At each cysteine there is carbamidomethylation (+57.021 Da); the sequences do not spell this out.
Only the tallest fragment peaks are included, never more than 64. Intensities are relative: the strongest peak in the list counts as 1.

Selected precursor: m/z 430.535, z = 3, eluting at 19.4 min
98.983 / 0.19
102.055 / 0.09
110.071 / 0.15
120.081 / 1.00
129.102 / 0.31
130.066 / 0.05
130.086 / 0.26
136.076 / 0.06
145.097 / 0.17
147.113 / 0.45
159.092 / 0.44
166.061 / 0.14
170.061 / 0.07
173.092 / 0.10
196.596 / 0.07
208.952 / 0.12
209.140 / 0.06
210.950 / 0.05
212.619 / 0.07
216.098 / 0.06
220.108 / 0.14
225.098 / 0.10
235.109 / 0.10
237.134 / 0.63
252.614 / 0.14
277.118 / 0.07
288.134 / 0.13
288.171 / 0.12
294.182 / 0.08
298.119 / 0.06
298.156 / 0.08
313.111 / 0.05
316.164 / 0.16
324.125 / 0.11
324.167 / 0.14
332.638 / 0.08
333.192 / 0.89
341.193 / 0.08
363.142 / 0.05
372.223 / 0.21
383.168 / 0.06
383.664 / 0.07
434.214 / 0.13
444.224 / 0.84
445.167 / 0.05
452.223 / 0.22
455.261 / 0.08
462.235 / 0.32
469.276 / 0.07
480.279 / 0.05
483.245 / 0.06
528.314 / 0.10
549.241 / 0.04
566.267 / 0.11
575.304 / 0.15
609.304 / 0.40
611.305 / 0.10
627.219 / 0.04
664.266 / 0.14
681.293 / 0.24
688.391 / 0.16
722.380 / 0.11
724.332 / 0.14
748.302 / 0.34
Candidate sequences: {"VHSQNDFEWK": "99%"}
Formula: C58H80N16O18
Calculated monoisotopic mass: 1288.5836 Da
Explained intensity: 66%
Bond coverage: 8 of 9
Organism: Sordaria macrospora
Termini: one end was not made by the enzyme
Labelled peaks: 102.055 -> immonium E, 110.071 -> immonium H, 120.081 -> immonium F, 129.102 -> y(1)-H2O, 130.086 -> y(1)-NH3, 147.113 -> y(1), 159.092 -> immonium W, 209.140 -> a(2), 216.098 -> SQ internal, 225.098 -> HS internal, 237.134 -> b(2), 277.118 -> FE internal, 316.164 -> y(2)-NH3, 324.167 -> b(3), 332.638 -> b(6)-NH3++, 333.192 -> y(2), 434.214 -> b(4)-H2O, 444.224 -> y(3)-H2O, 445.167 -> SQND internal, 452.223 -> b(4), 462.235 -> y(3), 549.241 -> b(5)-NH3, 566.267 -> b(5), 609.304 -> y(4), 664.266 -> b(6)-NH3, 681.293 -> b(6), 724.332 -> y(5)

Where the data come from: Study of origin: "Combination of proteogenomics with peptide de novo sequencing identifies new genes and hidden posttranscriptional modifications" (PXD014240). Sample species: Sordaria macrospora. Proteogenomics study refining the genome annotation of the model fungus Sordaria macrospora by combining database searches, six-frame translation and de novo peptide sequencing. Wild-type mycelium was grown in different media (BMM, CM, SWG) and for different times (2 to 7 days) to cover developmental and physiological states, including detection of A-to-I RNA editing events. The sample: strain: R19027 (wild type); genotype: wild type; genome: PRJNA391581; material: mycelium; time: 7 days; medium: BMM liquid medium; method: trypsin digestion, pH 8. Peptides were produced with trypsin as the protease.